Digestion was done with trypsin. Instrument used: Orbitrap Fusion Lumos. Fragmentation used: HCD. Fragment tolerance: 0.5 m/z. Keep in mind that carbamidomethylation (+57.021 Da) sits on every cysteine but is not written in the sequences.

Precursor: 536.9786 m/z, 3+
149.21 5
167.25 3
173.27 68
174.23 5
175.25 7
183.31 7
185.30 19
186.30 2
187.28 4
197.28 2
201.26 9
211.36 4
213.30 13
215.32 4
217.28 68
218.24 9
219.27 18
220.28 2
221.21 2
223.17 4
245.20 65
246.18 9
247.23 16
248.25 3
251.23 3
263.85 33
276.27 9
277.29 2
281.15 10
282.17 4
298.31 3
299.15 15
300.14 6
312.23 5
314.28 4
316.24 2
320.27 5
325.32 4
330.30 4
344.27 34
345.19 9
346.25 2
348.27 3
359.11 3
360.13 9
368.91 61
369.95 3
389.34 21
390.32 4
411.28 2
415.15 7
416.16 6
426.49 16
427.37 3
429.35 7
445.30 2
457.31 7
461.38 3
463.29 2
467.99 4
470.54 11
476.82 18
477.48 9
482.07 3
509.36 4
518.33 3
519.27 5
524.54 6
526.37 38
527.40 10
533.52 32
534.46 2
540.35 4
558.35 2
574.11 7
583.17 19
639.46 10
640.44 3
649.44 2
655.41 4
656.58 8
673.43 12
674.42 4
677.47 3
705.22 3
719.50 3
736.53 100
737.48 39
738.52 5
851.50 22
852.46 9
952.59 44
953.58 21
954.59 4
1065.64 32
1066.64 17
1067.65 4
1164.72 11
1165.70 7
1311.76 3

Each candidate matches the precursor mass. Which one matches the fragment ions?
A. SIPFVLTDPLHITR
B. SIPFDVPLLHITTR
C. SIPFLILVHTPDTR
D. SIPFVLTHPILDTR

Result: A, SIPFVLTDPLHITR.

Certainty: secure, 99%
Annotation: 173.27 [a2]; 175.25 [y1]; 201.26 [b2]; 263.85 [y4 2+]; 276.27 [y2]; 298.31 [b3]; 368.91 [y6 2+]; 389.34 [y3]; 390.32 [y3 13C]; 426.49 [y7 2+]; 445.30 [b4]; 470.54 [y12 3+]; 476.82 [y8 2+ or b9-H2O 2+]; 509.36 [y4-NH3]; 526.37 [y4]; 527.40 [y4 13C]; 533.52 [y9 2+]; 583.17 [y10 2+]; 639.46 [y5]; 640.44 [y5 13C]; 656.58 [y11 2+]; 719.50 [y6-NH3]; 736.53 [y6]; 737.48 [y6 13C]; 851.50 [y7]; 852.46 [y7 13C]; 952.59 [y8]; 953.58 [y8 13C]; 1065.64 [y9]; 1066.64 [y9 13C]; 1164.72 [y10]; 1165.70 [y10 13C]; 1311.76 [y11]